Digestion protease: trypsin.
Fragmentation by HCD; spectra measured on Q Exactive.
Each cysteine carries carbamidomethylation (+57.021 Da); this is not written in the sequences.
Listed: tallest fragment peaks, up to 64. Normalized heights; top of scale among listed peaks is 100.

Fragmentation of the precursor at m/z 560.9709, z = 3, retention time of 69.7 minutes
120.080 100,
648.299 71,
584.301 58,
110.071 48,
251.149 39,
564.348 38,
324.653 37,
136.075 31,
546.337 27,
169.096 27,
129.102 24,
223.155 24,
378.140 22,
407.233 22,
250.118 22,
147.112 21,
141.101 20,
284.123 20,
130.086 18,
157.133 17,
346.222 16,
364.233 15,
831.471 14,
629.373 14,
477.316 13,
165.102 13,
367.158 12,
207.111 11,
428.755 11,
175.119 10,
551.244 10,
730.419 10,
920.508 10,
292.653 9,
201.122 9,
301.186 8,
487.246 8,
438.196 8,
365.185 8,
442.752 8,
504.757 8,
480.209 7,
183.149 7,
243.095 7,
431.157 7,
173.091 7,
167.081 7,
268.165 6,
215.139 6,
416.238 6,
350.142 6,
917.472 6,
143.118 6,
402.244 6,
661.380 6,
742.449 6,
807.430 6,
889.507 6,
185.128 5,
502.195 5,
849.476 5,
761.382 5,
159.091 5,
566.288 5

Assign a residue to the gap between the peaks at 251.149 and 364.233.
The separation is 113.084, consistent with leucine or isoleucine (L/I) at residue mass 113.084.

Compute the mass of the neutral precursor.
1679.891 Da. Working: subtract the proton mass 1.00728 from the m/z, then multiply by 3.

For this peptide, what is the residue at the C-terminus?
Lysine, i.e. K.

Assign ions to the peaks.
y1+ +K = 147.112, y3+ +M[Oxidation]A = 365.185, y4+ +D = 480.209, y5+ +A = 551.244, y6+ +P = 648.299, y6++ = 324.653, y7+ +L = 761.382, b2+ +HI = 251.149, b3+ +L = 364.233, b4+ +I = 477.316, b5+ +S = 564.348, b8+ +PST = 849.476, b9+ +A = 920.508, y1-H2O+ = 129.102, y1-NH3+ = 130.086, y2-NH3+ = 201.122, y3-CH4SO+ = 301.186, y5-CH4SO+ = 487.246, y6-CH4SO+ = 584.301, y6-CH4SO++ = 292.653, b3-H2O+ = 346.222, b5-H2O+ = 546.337, b7-H2O+ = 730.419, b8-H2O+ = 831.471, b8-H2O++ = 416.238, a2+ = 223.155, int. PA-CO = 141.101, int. AL-CO = 157.133, int. PA = 169.096, int. TA = 173.091, int. AL = 185.128, int. PAD = 284.123, int. PADM[Oxidation] = 431.157, int. PADM[Oxidation]A = 502.195, imm. H = 110.071

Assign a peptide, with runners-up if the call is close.
1) HILISPSTALPADM[Oxidation]AK: 99%

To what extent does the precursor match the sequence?
Calculated m/z: 560.9712; error: -0.5 ppm.

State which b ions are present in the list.
b2, b3, b4, b5, b8 and b9.

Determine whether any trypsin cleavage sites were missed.
Missed cleavages: none.

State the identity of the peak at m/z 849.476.
m/z 849.476, ion b8+, the first 8 residues (HILISPST), charge 1+.